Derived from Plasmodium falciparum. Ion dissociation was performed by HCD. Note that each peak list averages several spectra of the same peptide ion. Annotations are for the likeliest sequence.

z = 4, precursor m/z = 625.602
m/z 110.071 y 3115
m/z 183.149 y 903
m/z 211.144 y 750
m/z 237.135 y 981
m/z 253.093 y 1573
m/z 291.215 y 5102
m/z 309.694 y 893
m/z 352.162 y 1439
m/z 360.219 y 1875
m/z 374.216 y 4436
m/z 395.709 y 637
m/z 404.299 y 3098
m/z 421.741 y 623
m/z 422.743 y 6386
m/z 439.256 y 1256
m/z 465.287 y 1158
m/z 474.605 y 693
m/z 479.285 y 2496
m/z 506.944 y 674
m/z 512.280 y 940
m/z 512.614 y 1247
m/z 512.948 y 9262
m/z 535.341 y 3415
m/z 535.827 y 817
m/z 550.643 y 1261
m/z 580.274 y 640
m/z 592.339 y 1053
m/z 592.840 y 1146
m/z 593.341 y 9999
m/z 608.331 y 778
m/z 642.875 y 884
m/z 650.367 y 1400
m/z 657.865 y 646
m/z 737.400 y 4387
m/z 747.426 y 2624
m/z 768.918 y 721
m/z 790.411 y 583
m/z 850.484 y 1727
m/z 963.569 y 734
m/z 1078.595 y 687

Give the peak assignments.
291.215,y1 +K[iTRAQ4plex]
404.299,y2 +I
535.341,y3 +M
650.367,y4 +D
737.400,y5 +S
850.484,y6 +I
963.569,y7 +L
1078.595,y8 +D
608.331,y9²⁺ +H
657.865,y10²⁺ +V
309.694,b4²⁺
747.426,b5 +E
374.216,b5²⁺
422.743,b6²⁺ +P
479.285,b7²⁺ +L
535.827,b8²⁺ +I
593.341,b9²⁺ +D
642.875,b10²⁺ +V
474.605,b11³⁺ +H
768.918,b12²⁺ +D
512.948,b12³⁺
550.643,b13³⁺ +L
183.149,internal-PL-CO
211.144,internal-PL
237.135,internal-VH
253.093,internal-HD
352.162,internal-DVH
439.256,internal-PLID
110.071,Imm-H

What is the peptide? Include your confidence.
* [iTRAQ4plex]-K[iTRAQ4plex]GSGEPLIDVHDLISDMIK[iTRAQ4plex] (prob. 99%)

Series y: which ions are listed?
y1, y2, y3, y4, y5, y6, y7, y8, y9 and y10.

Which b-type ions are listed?
b4, b5, b6, b7, b8, b9, b10, b11, b12 and b13.

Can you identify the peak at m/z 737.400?
For m/z 737.400, the assignment is y5: the last 5 residues (SDMIK), charge 1+.